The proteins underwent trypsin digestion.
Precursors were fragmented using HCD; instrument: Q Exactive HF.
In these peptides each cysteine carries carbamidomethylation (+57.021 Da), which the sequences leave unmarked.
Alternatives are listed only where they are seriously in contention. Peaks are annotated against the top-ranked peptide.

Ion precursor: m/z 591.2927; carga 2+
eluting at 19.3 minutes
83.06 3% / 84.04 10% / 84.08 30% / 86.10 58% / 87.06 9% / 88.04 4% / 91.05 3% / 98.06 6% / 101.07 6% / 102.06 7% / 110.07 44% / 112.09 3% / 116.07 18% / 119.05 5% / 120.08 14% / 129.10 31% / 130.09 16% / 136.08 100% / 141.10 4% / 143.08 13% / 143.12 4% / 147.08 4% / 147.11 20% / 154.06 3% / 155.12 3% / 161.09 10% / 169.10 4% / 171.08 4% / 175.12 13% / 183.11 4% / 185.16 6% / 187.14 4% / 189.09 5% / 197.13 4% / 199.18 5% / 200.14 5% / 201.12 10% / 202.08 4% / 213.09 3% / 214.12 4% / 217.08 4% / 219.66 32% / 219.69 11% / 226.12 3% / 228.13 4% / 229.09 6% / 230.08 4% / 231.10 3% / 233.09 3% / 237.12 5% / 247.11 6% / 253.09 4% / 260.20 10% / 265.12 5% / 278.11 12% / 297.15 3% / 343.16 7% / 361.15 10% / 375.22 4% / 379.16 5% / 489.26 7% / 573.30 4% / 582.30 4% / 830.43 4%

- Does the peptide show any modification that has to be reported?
  The answer is no.

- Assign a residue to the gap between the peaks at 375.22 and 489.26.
  The residue mass of asparagine (N) is 114.04, which matches the gap of 114.04.

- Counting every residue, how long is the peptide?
  10 residues in total.

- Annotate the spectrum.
  84.08 -> Imm-K-17, 86.10 -> Imm-L/I, 87.06 -> Imm-N, 88.04 -> Imm-D, 129.10 -> y1-18, 130.09 -> y1-17, 136.08 -> Imm-Y, 147.11 -> y1, 161.09 -> a2, 171.08 -> b2-18, 189.09 -> b2, 260.20 -> y2, 343.16 -> int(IND), 361.15 -> int(TYN-18), 375.22 -> y3, 379.16 -> int(TYN), 489.26 -> y4, 830.43 -> y7

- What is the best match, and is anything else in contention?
  STYNNINDIK
Match probability: 0.99

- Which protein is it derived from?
  Tripartite motif protein, putative (PF3D7_1307900, Q8IEN6), residues 126 to 135.

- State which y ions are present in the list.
  y1, y2, y3, y4 and y7.